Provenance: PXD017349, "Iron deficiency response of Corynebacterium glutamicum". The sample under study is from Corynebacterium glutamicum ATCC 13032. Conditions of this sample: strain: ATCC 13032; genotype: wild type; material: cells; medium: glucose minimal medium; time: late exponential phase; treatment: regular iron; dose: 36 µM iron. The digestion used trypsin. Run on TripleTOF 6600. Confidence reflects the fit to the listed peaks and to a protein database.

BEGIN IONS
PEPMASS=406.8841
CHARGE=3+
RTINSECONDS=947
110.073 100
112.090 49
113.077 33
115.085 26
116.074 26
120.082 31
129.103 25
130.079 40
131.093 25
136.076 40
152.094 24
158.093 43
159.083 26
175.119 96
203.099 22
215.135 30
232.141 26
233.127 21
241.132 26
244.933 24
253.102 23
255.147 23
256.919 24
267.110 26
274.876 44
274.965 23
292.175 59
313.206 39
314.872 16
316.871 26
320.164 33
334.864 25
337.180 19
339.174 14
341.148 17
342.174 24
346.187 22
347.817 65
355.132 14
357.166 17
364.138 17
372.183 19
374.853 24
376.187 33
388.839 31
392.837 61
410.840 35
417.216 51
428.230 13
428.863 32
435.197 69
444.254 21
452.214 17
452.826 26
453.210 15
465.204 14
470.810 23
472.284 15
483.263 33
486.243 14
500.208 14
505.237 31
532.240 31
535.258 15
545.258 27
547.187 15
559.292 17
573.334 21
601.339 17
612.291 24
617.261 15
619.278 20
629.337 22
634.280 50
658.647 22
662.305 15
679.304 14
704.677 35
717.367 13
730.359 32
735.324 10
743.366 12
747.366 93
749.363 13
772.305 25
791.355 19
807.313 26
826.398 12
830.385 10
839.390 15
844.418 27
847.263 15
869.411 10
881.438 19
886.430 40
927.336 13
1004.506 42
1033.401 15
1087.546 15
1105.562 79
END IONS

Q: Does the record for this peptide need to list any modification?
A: No, there is none to report.

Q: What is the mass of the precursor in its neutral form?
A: Using (m/z − 1.00728) × 3, the mass is 1217.630 Da.

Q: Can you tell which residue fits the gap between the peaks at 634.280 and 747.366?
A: For a gap of 113.086, the match is leucine or isoleucine (L/I), with residue mass 113.084.

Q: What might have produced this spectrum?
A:
1. LTTRLEENSR (confidence 0.99)

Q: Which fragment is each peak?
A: y1-NH3 = 158.09, y1 = 175.12, b2 = 215.14, y3 = 376.19, b4 = 472.28, y4 = 505.24, y5-NH3 = 617.26, y5 = 634.28, y6 = 747.37, y7-NH3 = 886.43, y8 = 1004.51, y9-H2O = 1087.55, y9 = 1105.56

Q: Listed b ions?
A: b2 and b4.

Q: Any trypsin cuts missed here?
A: The count is 1, after R4.

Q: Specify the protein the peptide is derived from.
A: Acyl-CoA synthetases (AMP-forming)/AMP-acid ligases II (Cgl2872, Q8NLR6), residues 444 to 453.

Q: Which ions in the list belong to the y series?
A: y1, y3, y4, y5, y6, y8 and y9.